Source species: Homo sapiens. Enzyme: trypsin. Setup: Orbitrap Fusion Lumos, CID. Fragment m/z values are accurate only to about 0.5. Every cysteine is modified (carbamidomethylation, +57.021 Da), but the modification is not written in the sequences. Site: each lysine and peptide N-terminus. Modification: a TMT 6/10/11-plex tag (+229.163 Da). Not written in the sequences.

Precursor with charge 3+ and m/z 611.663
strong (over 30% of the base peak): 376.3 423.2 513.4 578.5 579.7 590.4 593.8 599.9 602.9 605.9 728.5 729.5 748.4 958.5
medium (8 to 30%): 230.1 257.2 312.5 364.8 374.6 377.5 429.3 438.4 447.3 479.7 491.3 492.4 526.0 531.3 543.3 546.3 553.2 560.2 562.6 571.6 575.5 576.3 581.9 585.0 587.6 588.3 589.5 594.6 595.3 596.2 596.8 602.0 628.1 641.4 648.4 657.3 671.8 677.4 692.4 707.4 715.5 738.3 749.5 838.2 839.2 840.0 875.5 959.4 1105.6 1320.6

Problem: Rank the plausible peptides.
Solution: TEQCPLFSQHK
Posterior probability: 0.99

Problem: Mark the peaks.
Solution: 513.4 -> y(2); 376.3 -> y(1); 748.4 -> b(4); 728.5 -> y(4); 605.9 -> parent-H2O(3+); 958.5 -> b(6); 423.2 -> b(5)(2+); 588.3 -> b(3); 875.5 -> y(5); 438.4 -> y(5)(2+); 1105.6 -> b(7); 479.7 -> b(6)(2+); 543.3 -> y(7)(2+); 364.8 -> y(4)(2+); 257.2 -> y(2)(2+); 589.5 -> b(3) isotope; 596.8 -> b(8)(2+); 553.2 -> b(7)(2+); 749.5 -> b(4) isotope; 641.4 -> y(3); 1320.6 -> b(9); 959.4 -> b(6) isotope

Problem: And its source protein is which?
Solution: Putative E3 ubiquitin-protein ligase UNKL (UNKL, Q9H9P5), residues 33 to 43.